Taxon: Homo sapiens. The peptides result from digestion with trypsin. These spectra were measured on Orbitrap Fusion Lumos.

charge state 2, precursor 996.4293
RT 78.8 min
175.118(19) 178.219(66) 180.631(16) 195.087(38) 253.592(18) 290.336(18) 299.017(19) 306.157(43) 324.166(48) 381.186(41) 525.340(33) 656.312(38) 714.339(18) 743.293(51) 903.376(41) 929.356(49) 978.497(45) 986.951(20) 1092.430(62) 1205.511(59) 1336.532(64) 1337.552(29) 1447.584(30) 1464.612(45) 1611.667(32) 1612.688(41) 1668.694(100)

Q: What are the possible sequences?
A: SVHGFQMLYADC[+57.0215]YMNR
Probability: 99%

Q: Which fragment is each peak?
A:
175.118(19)[y1] 178.219(66)[unknown] 180.631(16)[unknown] 195.087(38)[int. HG] 253.592(18)[unknown] 290.336(18)[unknown] 299.017(19)[unknown] 306.157(43)[b3-H2O] 324.166(48)[b3] 381.186(41)[b4] 525.340(33)[unknown] 656.312(38)[b6] 714.339(18)[unknown] 743.293(51)[y5] 903.376(41)[y14++] 929.356(49)[y7] 978.497(45)[unknown] 986.951(20)[unknown] 1092.430(62)[y8] 1205.511(59)[y9] 1336.532(64)[y10] 1337.552(29)[unknown] 1447.584(30)[y11-NH3] 1464.612(45)[y11] 1611.667(32)[y12] 1612.688(41)[unknown] 1668.694(100)[y13]

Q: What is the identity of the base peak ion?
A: m/z 1668.694 is labelled y13, which refers to the last 13 residues (GFQMLYADCYMNR), charge 1+.